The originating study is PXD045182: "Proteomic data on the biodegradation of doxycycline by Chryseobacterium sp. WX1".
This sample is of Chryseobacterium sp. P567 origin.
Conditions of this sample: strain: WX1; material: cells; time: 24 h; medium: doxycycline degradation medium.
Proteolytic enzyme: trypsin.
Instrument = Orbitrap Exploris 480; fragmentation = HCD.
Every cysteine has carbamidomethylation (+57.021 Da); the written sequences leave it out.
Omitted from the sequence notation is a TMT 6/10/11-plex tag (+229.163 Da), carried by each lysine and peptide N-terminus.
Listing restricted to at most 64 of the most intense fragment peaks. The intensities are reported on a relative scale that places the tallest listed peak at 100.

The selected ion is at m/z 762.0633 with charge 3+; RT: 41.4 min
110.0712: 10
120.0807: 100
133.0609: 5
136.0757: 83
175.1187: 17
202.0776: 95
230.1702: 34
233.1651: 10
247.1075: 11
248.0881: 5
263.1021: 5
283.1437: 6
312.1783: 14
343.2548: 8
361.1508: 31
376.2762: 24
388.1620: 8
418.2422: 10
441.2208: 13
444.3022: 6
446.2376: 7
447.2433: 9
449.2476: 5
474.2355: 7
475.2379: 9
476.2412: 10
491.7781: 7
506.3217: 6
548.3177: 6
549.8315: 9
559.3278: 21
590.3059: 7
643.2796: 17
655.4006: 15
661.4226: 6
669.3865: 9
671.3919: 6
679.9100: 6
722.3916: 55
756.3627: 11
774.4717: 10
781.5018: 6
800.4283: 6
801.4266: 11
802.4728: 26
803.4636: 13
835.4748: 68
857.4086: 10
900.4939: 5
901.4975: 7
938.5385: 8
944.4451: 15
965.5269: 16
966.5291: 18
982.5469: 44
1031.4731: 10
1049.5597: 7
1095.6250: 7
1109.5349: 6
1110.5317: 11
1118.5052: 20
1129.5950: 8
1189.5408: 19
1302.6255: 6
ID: SLEYIFIASSSTISDEHR, probability 0.99
Mods: only the fixed ones
Chemical formula: C98[13C]4H159N24[15N]O34
Monoisotopic mass: 2283.1586 Da
Measured neutral mass: 2283.168 Da
Stretches of unproven order: S1-E3, S14-D15
Annotation: 175.1187 [y1]; 312.1783 [y2]; 441.2208 [y3]; 643.2796 [y5]; 756.3627 [y6]; 857.4086 [y7]; 944.4451 [y8]; 1031.4731 [y9]; 1118.5052 [y10]; 1189.5408 [y11]; 1302.6255 [y12]; 559.3278 [b3]; 722.3916 [b4]; 835.4748 [b5]; 982.5469 [b6]; 1095.6250 [b7]; 110.0712 [imm(H)]; 120.0807 [imm(F)]; 136.0757 [imm(Y)]; 230.1702 [cleaved tag]